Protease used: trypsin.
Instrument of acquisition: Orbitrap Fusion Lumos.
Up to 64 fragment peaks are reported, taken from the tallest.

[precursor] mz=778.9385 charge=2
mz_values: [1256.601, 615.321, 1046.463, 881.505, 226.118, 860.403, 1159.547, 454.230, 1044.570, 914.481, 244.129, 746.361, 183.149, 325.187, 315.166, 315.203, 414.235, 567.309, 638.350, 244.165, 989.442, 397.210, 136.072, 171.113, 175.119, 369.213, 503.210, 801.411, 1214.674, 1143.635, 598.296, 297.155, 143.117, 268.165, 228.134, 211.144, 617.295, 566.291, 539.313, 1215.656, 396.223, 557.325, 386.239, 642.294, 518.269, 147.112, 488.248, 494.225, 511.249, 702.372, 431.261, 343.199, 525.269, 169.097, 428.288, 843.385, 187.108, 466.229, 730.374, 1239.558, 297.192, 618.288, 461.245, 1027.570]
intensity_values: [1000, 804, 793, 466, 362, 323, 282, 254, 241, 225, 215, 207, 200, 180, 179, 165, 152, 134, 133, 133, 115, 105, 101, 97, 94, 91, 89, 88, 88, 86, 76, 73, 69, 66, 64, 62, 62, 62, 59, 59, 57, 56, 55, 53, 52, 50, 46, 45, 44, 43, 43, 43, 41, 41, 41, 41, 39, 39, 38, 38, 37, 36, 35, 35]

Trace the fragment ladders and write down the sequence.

The neutral mass calculated from the precursor m/z 778.9385 and charge 2+ is 1555.862 Da.

y series from the C-terminal end, starting value H2O + H+ (19.018):
y1 147.112: +128.094 = K
y2 244.165: +97.053 = P
y3 315.203: +71.038 = A
y4 428.288: +113.085 = L/I
y5 557.325: +129.037 = E
y? 881.505: +324.180 = residues not identified by this step
y? 1044.570: +163.065 = Y
y? 1143.635: +99.065 = V
y? 1214.674: +71.039 = A
Taking the last y ion from MH+ leaves 342.20 = tentatively R + W, order unknown

Take a proton (1.007) as the start and read the b series from the N-terminus:
b2 187.108: +186.101 = tentatively S + V, order unknown
b3 244.129: +57.021 = G
b4 343.199: +99.070 = V
b5 414.235: +71.036 = A

These singly charged ions give only part of the sequence: {186.101}GVAVY{324.180}ELAPK. Each L may be isoleucine.

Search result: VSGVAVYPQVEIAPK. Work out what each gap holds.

VS accounts for the 186.101 gap (calc. 186.100).
PQV accounts for the 324.180 gap (calc. 324.180).
The peptide's calculated mass is 1555.861 Da.

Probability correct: 99%
Peaks accounted for: y1 = 147.112 | y2 = 244.165 | y3 = 315.203 | y4 = 428.288 | y5 = 557.325 | y8 = 881.505 | y9 = 1044.570 | y10 = 1143.635 | y11 = 1214.674 | b2 = 187.108 | b3 = 244.129 | b4 = 343.199 | b5 = 414.235 | y3-18 = 297.192 | y5-18 = 539.313 | b2-18 = 169.097 | b3-18 = 226.118 | b4-18 = 325.187 | b5-18 = 396.223 | a5 = 386.239 | int(GVA) = 228.134 | int(SGVA) = 315.166 | int(PQVE) = 454.230 | int(VYPQ) = 488.248 | int(PQVEI) = 567.309 | int(PQVEIA) = 638.350